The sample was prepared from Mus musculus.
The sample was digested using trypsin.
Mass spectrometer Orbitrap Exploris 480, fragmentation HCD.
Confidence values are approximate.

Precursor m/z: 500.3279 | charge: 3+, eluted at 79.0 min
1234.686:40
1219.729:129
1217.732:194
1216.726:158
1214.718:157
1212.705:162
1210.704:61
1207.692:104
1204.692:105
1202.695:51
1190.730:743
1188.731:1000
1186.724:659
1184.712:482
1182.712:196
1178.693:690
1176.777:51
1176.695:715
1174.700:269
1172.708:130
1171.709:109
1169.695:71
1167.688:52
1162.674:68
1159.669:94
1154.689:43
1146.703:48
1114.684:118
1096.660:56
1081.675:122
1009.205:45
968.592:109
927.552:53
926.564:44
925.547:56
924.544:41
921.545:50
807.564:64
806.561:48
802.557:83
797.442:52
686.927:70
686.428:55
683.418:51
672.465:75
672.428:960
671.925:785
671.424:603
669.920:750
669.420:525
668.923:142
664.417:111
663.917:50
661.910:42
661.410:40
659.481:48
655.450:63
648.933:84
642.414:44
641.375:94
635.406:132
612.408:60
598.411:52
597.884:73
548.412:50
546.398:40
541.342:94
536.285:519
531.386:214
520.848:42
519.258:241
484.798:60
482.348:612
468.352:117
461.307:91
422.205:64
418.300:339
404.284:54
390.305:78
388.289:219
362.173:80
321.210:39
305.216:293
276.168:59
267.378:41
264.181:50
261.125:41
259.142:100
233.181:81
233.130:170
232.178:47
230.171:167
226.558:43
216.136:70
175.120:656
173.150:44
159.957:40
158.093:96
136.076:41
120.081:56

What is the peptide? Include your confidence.
[TMTpro]-LIK[TMTpro]PYTR (98%)

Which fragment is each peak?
[(136.076, "immonium Y"), (158.093, "y1-NH3"), (175.120, "y1"), (259.142, "y2-NH3"), (276.168, "y2"), (305.216, "tag ion"), (390.305, "a1"), (418.300, "b1"), (422.205, "y3-NH3"), (482.348, "b3++"), (484.798, "y5++"), (519.258, "y4-NH3"), (531.386, "b2"), (536.285, "y4"), (541.342, "y6++"), (612.408, "b5++"), (968.592, "y5"), (1081.675, "y6")]

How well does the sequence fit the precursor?
The deviation from the calculated m/z of 500.3249 is +6.0 ppm.

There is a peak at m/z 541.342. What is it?
m/z 541.342 is identified as y6++, representing the last 6 residues (IKPYTR), charge 2+.

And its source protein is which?
COP9 signalosome complex subunit 2 (Cops2, P61202), residues 362 to 368.

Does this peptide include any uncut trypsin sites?
There are none.